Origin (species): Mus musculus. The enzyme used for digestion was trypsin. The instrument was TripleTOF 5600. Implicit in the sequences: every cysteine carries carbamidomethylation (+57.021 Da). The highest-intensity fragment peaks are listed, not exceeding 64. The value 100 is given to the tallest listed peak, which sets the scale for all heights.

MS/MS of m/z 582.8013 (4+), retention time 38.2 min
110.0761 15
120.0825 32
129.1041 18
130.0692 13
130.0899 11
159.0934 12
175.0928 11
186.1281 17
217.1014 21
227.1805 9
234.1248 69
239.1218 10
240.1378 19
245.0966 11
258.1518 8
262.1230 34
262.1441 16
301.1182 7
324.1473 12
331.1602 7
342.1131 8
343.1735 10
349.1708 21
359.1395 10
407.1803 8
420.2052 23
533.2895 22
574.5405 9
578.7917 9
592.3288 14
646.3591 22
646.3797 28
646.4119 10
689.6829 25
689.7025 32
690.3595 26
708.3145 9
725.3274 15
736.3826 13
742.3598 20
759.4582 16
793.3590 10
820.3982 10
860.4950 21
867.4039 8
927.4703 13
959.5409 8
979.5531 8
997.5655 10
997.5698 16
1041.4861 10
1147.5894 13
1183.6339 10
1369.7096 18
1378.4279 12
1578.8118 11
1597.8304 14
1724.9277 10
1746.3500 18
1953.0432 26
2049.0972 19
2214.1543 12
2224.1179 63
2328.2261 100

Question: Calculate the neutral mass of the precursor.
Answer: Using (m/z − 1.00728) × 4, the mass is 2327.176 Da.

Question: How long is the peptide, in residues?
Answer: 20 residues long.

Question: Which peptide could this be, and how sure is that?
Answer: NFNVEKINGEWHTIILASDK
Certainty: firm
Other candidates: n/a

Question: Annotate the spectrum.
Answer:
262.1441 y(2)
349.1708 y(3)
175.0928 y(3)++
420.2052 y(4)
533.2895 y(5)
646.3797 y(6)
759.4582 y(7)
860.4950 y(8)
997.5698 y(9)
1183.6339 y(10)
592.3288 y(10)++
1369.7096 y(12)
1724.9277 y(15)
1953.0432 y(17)
2214.1543 y(19)
262.1230 b(2)
689.7025 b(18)+++
331.1602 y(3)-H2O
979.5531 y(9)-H2O
1578.8118 y(14)-H2O
2049.0972 y(18)-H2O
245.0966 b(2)-NH3
359.1395 b(3)-NH3
234.1248 a(2)
324.1473 int WH
120.0825 immonium F
159.0934 immonium W

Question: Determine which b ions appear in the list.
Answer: b2 and b18.

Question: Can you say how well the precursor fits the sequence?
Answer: The deviation from the calculated m/z of 582.8050 is -6.4 ppm.

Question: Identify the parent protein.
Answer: Major urinary protein 11 (Mup11, P04938), residues 28 to 47; it is shared, with other genes numbering 13.